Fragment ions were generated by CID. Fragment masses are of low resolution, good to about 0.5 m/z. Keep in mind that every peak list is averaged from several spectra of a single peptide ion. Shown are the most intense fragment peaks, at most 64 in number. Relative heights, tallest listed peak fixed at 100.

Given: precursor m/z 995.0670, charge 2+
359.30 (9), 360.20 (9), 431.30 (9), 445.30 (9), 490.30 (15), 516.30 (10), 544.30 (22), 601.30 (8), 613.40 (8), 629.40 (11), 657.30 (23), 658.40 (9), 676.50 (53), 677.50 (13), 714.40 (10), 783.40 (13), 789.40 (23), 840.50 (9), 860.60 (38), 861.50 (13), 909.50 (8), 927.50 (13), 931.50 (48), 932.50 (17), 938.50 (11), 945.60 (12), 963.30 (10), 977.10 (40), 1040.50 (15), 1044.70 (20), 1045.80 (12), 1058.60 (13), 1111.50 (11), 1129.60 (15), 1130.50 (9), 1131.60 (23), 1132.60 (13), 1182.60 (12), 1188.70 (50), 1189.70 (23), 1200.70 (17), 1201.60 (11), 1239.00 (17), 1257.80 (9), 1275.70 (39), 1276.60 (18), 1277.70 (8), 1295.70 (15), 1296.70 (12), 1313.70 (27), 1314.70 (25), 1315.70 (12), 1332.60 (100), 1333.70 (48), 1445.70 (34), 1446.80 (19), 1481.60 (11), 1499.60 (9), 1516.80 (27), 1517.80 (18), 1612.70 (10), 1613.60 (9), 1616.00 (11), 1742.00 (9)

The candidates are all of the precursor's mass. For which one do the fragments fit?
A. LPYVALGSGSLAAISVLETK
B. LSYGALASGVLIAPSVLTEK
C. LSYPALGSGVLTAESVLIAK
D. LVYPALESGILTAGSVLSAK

Which one? A, LPYVALGSGSLAAISVLETK.

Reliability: 99%
Peak labels: 360.20 is y(3)-NH3, 445.30 is a(4), 490.30 is y(4), 516.30 is a(5), 544.30 is b(5), 629.40 is a(6), 657.30 is b(6), 658.40 is b(6) iso1, 676.50 is y(6), 677.50 is y(6) iso1, 714.40 is b(7), 783.40 is b(8)-H2O, 789.40 is y(7), 840.50 is b(9)-H2O, 860.60 is y(8), 861.50 is y(8) iso1, 927.50 is b(10)-H2O, 931.50 is y(9), 932.50 is y(9) iso1, 938.50 is y(19)²⁺, 945.60 is b(10), 1040.50 is b(11)-H2O, 1044.70 is y(10), 1045.80 is y(10) iso1, 1058.60 is b(11), 1111.50 is b(12)-H2O, 1129.60 is b(12), 1130.50 is b(12) iso1, 1131.60 is y(11), 1132.60 is y(11) iso1, 1182.60 is b(13)-H2O, 1188.70 is y(12), 1189.70 is y(12) iso1, 1200.70 is b(13), 1201.60 is b(13) iso1, 1275.70 is y(13), 1276.60 is y(13) iso1, 1295.70 is b(14)-H2O, 1296.70 is b(14)-H2O iso1, 1313.70 is b(14), 1314.70 is b(14) iso1, 1332.60 is y(14), 1333.70 is y(14) iso1, 1445.70 is y(15), 1446.80 is y(15) iso1, 1516.80 is y(16), 1517.80 is y(16) iso1, 1612.70 is b(17), 1613.60 is b(17) iso1, 1616.00 is y(17), 1742.00 is b(18)